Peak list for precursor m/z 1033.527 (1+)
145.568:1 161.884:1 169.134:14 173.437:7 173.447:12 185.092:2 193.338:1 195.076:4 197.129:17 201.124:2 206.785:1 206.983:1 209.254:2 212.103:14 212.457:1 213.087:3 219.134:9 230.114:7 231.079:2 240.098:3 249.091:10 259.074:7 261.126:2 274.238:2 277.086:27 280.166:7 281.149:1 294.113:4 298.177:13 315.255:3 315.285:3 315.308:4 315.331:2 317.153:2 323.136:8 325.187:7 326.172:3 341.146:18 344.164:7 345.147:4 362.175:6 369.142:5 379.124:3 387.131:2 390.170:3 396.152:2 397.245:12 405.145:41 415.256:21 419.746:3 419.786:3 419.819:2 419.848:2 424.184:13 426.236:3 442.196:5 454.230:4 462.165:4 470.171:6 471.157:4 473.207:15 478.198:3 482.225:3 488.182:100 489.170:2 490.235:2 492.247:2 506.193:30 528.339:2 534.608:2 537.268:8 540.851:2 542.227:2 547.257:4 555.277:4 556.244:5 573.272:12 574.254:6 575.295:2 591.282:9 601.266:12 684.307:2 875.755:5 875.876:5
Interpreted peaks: 169.134 (int(PV-CO)) | 197.129 (int(PV)) | 201.124 (y2-H2O) | 212.103 (int(QT-H2O)) | 213.087 (b2-CH4SO) | 219.134 (y2) | 230.114 (int(QT)) | 249.091 (a2) | 277.086 (b2) | 280.166 (int(PVT-H2O)) | 298.177 (int(PVT)) | 341.146 (b3-CH4SO) | 397.245 (y4-H2O) | 405.145 (b3) | 415.256 (y4) | 442.196 (b4-CH4SO) | 478.198 (a4) | 488.182 (b4-H2O) | 489.170 (b4-NH3) | 506.193 (b4) | 528.339 (y5) | 555.277 (b5-CH4SO) | 601.266 (b5-H2O)
Possible identities:
1. M[Oxidation]EQTLPVTV, firm
PTMs: oxidation on M1; Calculated monoisotopic mass: 1032.5161 Da; Backbone bonds with an ion: 5 of 8; Source protein: 116 kDa U5 small nuclear ribonucleoprotein component (EFTUD2, Q15029); Residues: 105-113; Residues whose order the peaks leave open: M1-E2, P6-V7, T8-V9

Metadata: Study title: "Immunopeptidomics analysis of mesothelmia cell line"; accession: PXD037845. Sample source (organism): Homo sapiens. No protease was added before measurement. Instrument | Orbitrap Fusion.